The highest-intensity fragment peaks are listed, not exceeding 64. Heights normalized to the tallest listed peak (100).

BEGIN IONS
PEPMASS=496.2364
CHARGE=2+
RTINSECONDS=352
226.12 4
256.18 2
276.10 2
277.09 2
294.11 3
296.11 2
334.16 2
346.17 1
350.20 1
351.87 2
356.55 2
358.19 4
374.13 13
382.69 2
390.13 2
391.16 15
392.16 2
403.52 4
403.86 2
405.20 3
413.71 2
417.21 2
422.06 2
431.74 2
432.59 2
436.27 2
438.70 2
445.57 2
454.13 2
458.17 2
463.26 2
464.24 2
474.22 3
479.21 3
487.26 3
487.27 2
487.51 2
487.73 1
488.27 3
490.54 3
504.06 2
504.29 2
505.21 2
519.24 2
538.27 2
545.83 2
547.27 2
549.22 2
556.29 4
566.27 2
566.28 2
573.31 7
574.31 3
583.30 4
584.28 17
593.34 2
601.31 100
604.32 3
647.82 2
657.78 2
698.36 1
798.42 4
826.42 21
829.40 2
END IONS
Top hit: VRSGSNPQM[Oxidation] (prob. 0.99)
PTMs: oxidation on M9
Precursor error: +3.0 ppm
Matched intensity: 69%
Bond coverage: 5 of 8
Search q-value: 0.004
Precursor neutral mass: 990.458 Da
Stretches of unproven order: V1-R2, S3-S5
Peak annotations:
- 226.12: int(PQ)
- 256.18: b2
- 277.09: y2-NH3
- 294.11: y2
- 374.13: y3-NH3
- 391.16: y3
- 405.20: b8-NH3 2+
- 413.71: b8 2+
- 464.24: parent-CH4SO 2+
- 487.26: b5
- 487.73: parent-NH3 2+
- 505.21: y4
- 573.31: a6
- 583.30: b6-H2O
- 584.28: b6-NH3
- 601.31: b6
- 698.36: b7
- 798.42: a8
- 826.42: b8

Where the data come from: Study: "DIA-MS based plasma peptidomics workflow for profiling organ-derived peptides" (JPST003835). Sample from Mus musculus. Recorded for this sample: material: pancreas; extract: endogenous peptide extract. Digestion enzyme: none used. Instrument = timsTOF HT.